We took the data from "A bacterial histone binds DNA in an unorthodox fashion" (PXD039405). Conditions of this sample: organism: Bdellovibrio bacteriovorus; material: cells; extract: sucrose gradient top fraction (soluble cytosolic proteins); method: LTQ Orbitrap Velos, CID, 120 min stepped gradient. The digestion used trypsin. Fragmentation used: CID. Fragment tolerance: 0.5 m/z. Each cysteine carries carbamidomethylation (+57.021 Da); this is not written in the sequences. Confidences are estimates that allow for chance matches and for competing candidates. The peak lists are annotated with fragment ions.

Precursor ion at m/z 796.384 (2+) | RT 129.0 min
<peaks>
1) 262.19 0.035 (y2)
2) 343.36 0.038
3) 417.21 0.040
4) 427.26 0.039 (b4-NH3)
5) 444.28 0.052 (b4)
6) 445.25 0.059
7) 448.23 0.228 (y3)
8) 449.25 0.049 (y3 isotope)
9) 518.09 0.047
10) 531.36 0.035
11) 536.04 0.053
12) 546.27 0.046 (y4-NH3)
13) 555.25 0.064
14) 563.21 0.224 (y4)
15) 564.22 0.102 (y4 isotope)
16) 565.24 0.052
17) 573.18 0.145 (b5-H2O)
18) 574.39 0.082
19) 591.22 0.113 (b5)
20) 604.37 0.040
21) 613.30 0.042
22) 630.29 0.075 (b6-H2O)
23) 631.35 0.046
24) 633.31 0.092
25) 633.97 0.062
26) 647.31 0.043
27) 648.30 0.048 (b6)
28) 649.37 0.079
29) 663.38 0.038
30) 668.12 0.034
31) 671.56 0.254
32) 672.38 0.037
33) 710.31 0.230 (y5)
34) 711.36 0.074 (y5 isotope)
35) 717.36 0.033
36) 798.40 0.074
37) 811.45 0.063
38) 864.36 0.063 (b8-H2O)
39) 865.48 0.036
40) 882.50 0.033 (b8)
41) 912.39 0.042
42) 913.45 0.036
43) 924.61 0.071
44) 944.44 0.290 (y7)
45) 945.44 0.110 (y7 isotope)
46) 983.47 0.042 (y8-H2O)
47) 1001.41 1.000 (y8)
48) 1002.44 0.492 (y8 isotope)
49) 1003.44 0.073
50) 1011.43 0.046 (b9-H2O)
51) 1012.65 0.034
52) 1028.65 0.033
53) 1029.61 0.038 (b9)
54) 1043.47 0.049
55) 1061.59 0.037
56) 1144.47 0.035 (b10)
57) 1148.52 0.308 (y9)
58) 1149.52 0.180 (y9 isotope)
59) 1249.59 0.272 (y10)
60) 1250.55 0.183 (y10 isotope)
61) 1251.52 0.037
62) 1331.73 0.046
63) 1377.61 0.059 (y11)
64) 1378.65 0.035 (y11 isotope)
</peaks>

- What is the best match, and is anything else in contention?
  TLQTFGFSFDWSR [98%]